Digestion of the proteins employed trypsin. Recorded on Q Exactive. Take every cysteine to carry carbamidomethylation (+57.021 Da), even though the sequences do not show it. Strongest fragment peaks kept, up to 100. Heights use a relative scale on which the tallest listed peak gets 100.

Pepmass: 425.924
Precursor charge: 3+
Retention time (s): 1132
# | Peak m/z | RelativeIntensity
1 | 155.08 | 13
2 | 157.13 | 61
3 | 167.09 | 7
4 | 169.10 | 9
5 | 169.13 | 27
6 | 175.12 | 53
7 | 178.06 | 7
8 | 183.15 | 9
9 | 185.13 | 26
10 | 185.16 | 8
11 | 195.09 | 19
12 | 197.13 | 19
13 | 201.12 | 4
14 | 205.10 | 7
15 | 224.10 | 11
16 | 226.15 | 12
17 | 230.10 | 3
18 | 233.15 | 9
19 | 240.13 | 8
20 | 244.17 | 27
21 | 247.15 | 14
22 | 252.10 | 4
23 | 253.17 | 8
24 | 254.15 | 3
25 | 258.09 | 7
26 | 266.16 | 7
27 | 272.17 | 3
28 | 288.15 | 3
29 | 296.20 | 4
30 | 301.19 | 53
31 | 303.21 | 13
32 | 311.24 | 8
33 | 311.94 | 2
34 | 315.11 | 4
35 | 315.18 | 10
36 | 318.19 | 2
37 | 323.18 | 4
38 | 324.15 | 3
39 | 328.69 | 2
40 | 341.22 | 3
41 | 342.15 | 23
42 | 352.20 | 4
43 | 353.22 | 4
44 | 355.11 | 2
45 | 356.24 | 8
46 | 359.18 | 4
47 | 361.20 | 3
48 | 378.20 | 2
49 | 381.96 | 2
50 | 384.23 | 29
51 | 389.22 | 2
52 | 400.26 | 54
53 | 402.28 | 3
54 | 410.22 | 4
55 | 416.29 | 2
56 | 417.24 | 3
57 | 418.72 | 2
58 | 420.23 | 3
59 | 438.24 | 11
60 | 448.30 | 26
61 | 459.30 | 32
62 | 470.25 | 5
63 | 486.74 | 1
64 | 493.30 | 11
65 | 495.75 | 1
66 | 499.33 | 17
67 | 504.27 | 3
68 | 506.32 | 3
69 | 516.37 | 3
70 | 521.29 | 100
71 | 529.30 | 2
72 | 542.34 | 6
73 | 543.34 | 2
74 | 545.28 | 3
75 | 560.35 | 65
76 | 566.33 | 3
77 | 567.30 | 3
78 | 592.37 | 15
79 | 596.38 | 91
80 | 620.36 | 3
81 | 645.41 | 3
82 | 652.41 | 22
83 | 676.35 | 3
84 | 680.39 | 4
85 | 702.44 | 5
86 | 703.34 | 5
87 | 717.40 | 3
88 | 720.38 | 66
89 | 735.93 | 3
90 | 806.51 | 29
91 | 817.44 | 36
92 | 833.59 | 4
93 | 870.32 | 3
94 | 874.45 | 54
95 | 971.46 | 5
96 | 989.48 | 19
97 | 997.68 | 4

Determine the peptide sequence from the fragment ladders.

At charge 3+, a precursor m/z of 425.924 gives a neutral mass of 1274.750 Da.

Here is the y series, read from the C-terminus and starting from water plus a proton (19.018):
y2 244.17: +225.15 = perhaps K + P (order unknown)
y3 301.19: +57.02 = G
y4 400.26: +99.07 = V
y5 499.33: +99.07 = V
y6 596.38: +97.05 = P
y8 806.51: +210.13 = perhaps L/I + P (order unknown)
Last y ion to MH+: 469.25 = an unread stretch

b series, read from the N-terminus, starting from a proton (1.007):
b2 205.10: +204.09 = perhaps F + G (order unknown)
b3 342.15: +137.05 = H
b4 470.25: +128.10 = K
b5 567.30: +97.05 = P
b6 680.39: +113.09 = L/I

So far the sequence reads [204.09]HKPLPVVG[225.15], with masses in place of the unread parts. Any L could be I.

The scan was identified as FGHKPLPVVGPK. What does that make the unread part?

FG weighs 204.090, for the gap of 204.09.
PK weighs 225.148, for the gap of 225.15.
Total: 1274.750 Da calculated, 1274.750 Da from the precursor.

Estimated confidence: near certain, 99%
What each peak is: b2 at 205.10, y2-H2O at 226.15, y2 at 244.17, internal VGP at 254.15, internal PVV at 296.20, y3 at 301.19, b3-H2O at 324.15, b3 at 342.15, internal PVVG at 353.22, b7²⁺ at 389.22, y4 at 400.26, internal GHKP at 420.23, b4 at 470.25, y5 at 499.33, b5 at 567.30, y6 at 596.38, b6 at 680.39, y8 at 806.51
Probable co-eluting peptide: ALVDGPCTGVKR, 3+, precursor 424.90. Ions: y1 at 175.12, b2 at 185.13, y2 at 303.21, y3 at 402.28, y4 at 459.30, y5 at 560.35, y6 at 720.38, y7 at 817.44, y8 at 874.45, y9 at 989.48